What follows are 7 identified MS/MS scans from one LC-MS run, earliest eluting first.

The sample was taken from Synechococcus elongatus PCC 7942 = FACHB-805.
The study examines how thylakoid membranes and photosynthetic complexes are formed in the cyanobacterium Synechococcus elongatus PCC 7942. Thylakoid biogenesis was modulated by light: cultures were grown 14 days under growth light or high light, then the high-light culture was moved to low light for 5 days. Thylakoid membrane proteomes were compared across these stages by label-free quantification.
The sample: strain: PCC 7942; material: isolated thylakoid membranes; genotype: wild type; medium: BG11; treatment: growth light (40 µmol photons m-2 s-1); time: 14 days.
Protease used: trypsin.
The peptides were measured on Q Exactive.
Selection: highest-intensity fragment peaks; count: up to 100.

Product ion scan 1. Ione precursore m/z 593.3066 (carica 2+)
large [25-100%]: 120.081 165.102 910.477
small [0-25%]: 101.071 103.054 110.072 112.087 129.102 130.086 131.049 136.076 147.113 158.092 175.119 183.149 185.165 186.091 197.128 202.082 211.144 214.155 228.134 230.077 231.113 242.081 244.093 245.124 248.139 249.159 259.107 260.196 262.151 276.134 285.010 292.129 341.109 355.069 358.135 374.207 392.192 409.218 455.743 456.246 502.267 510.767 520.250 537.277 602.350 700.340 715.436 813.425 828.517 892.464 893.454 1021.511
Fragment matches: imm Q 101.071, imm R-NH3 112.087, imm F 120.081, imm Y 136.076, y1-NH3 158.092, y1 175.119, internal PL-CO 183.149, internal PL 211.144, y2-NH3 245.124, a2 248.139, b2-NH3 259.107, y2 262.151, b2 276.134, internal YQ 292.129, internal PLY 374.207, y3-NH3 392.192, y3 409.218, y7²⁺ 455.743, internal QPLY 502.267, y8-H2O²⁺ 510.767, y4-NH3 520.250, y4 537.277, y5 700.340, y6 813.425, y7-H2O 892.464, y7-NH3 893.454, y7 910.477, y8-NH3 1021.511
Possible sequences:
- FQPLYQFSR [0.99]

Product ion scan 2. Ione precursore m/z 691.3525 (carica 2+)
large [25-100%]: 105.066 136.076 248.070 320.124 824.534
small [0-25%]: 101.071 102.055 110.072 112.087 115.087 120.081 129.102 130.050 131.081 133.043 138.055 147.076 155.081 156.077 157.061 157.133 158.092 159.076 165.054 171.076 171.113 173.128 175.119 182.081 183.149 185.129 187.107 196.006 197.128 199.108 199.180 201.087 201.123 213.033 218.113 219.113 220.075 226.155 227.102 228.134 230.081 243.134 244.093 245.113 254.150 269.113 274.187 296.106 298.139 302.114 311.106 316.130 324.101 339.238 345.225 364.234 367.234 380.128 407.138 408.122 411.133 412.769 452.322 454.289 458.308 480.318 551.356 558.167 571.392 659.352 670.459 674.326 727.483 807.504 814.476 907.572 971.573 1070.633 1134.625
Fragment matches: imm R-NH3 112.087, imm C(cam) 133.043, imm Y 136.076, internal PG 155.081, internal LA-CO 157.133, y1-NH3 158.092, internal AV 171.113, y1 175.119, internal LA 185.129, a2 220.075, b2 248.070, internal PGV 254.150, y2 274.187, internal C(cam)Y-CO 296.106, internal M(ox)PG 302.114, internal YM(ox) 311.106, internal C(cam)Y 324.101, y3 345.225, internal PGVL 367.234, b3 411.133, y8²⁺ 412.769, y4 458.308, internal PGVLL 480.318, internal PGVLLA 551.356, b4 558.167, y5 571.392, prec-CH4SO²⁺ 659.352, y6 670.459, y7 727.483, y8-NH3 807.504, y8 824.534, y9-CH4SO 907.572, y9 971.573, y10-CH4SO 1070.633, y10 1134.625
Possible sequences:
- SC(cam)YM(ox)PGVLLAVR [0.99]

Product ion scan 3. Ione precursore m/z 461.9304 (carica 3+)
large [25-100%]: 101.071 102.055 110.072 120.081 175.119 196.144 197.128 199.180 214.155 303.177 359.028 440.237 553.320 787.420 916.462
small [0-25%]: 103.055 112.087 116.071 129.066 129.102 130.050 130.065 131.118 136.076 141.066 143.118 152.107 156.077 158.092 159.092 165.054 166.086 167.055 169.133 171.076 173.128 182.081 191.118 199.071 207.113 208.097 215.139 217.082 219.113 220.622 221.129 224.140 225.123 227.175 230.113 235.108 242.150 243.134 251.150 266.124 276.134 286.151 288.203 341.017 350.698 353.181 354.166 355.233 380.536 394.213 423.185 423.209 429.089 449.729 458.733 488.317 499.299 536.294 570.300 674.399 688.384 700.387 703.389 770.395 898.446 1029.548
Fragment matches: imm Q 101.071, imm E 102.055, imm H 110.072, imm R-NH3 112.087, imm F 120.081, y1-NH3 158.092, y1 175.119, internal ES-H2O 199.071, a2 199.180, internal SF-CO 207.113, internal LQ-CO 214.155, internal LE-CO 215.139, internal ES 217.082, y3²⁺ 220.622, internal LE-H2O 225.123, b2 227.175, internal SF 235.108, internal LQ 242.150, internal LE 243.134, internal LH 251.150, internal HQ 266.124, y2-NH3 286.151, y2 303.177, y5²⁺ 350.698, b3 355.233, y6²⁺ 394.213, y3-NH3 423.209, y3 440.237, y7-H2O²⁺ 449.729, y7²⁺ 458.733, y4-NH3 536.294, y4 553.320, y9-H2O²⁺ 570.300, y5 700.387, y6-NH3 770.395, y6 787.420, y7-H2O 898.446, y7 916.462, y8 1029.548
Possible sequences:
- LLQLESFLHQR [0.99]

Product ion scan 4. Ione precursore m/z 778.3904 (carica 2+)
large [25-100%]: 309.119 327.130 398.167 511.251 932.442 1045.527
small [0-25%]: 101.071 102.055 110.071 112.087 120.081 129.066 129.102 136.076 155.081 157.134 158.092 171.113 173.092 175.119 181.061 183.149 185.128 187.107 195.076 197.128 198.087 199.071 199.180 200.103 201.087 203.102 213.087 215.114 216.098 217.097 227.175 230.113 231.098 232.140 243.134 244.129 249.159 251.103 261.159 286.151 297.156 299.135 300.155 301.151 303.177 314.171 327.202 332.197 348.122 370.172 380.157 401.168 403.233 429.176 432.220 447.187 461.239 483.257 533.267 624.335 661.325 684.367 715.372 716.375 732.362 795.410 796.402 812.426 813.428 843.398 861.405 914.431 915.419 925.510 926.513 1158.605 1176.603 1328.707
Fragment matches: imm Q 101.071, imm E 102.055, imm R-NH3 112.087, internal AG 129.066, internal AL-CO 157.134, y1-NH3 158.092, internal AE-CO 173.092, y1 175.119, b2-H2O 181.061, internal AL 185.128, internal SQ-H2O 198.087, b2 199.071, internal LI-CO 199.180, internal QA 200.103, internal AE 201.087, internal TE-CO 203.102, internal TE-H2O 213.087, y2-NH3 215.114, internal SQ 216.098, internal LI 227.175, internal QT 230.113, internal TE 231.098, y2 232.140, y3-NH3 286.151, a3 299.135, internal AQT 301.151, y3 303.177, b3-H2O 309.119, internal IAE 314.171, b3 327.130, a4 370.172, b4-H2O 380.157, b4 398.167, y4 432.220, a5 483.257, b5 511.251, y5 533.267, b6 624.335, y6 661.325, y7 732.362, y8-H2O 843.398, y8 861.405, y9-H2O 914.431, y9-NH3 915.419, y9 932.442, y10 1045.527, y11 1158.605
Possible sequences:
- (pyro)-QSQALIAEAQTEAGR [0.99]

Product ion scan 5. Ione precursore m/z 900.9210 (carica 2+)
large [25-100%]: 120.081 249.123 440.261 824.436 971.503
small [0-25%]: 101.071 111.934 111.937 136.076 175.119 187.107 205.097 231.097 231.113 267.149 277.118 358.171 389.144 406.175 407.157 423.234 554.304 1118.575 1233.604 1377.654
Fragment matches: imm F 120.081, y1 175.119, internal FG 205.097, a2 249.123, b2 277.118, b3-H2O 406.175, internal FGSD 407.157, y4-NH3 423.234, y4 440.261, y5 554.304, y8 824.436, y9 971.503, y10 1118.575, y11 1233.604, y13 1377.654
Possible sequences:
- EFFGSDFFGNVNPPAR [0.99]

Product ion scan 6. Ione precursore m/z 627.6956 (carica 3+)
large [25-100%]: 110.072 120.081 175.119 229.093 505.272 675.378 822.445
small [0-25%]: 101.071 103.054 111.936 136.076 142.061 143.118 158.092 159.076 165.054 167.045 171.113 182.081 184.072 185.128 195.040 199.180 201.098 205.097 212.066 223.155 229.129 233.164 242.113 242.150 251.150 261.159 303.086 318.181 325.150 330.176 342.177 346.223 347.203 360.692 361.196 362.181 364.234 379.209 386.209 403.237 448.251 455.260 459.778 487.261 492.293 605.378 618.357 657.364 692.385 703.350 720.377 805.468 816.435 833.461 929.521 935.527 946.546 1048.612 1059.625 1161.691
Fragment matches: imm Q 101.071, imm H 110.072, imm F 120.081, internal GI-CO 143.118, y1-NH3 158.092, internal GT 159.076, internal GI 171.113, y1 175.119, a2 201.098, internal FG 205.097, b2-NH3 212.066, internal HL-CO 223.155, b2 229.093, y2-NH3 229.129, internal IF-CO 233.164, internal LQ 242.150, internal HL 251.150, internal IF 261.159, internal IFG 318.181, b3-NH3 325.150, y3-NH3 330.176, b3 342.177, y3 347.203, b6²⁺ 360.692, internal HLL 364.234, internal LQH 379.209, y4 448.251, b4 455.260, y5-H2O 487.261, internal LLQH 492.293, y5 505.272, y6 618.357, y7-H2O 657.364, y7 675.378, a6 692.385, b6-NH3 703.350, b6 720.377, a7 805.468, b7-NH3 816.435, y8 822.445, b7 833.461, b8-NH3 929.521, y9 935.527, b8 946.546, y10 1048.612, b9 1059.625, y11 1161.691
Possible sequences:
- NNLLQHLLIFGIGTTAR [0.99]

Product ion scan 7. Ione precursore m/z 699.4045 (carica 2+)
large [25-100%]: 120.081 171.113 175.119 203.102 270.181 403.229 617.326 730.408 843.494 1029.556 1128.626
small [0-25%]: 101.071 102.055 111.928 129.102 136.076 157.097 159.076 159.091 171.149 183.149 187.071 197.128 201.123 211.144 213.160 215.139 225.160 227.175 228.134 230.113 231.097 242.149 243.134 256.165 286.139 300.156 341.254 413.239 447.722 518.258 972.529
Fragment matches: imm E 102.055, internal GV-CO 129.102, internal GV 157.097, internal GE-CO 159.076, b2 171.113, y1 175.119, internal GE 187.071, internal LV 213.160, internal EL-CO 215.139, internal LL 227.175, internal EL 243.134, internal GVV 256.165, b3 270.181, internal VGE 286.139, internal GEL 300.156, y3 403.229, internal GELL 413.239, y4 518.258, y5 617.326, y6 730.408, y7 843.494, y8 972.529, y9 1029.556, y10 1128.626
Possible sequences:
- LGVVGELLVDIDR [0.99]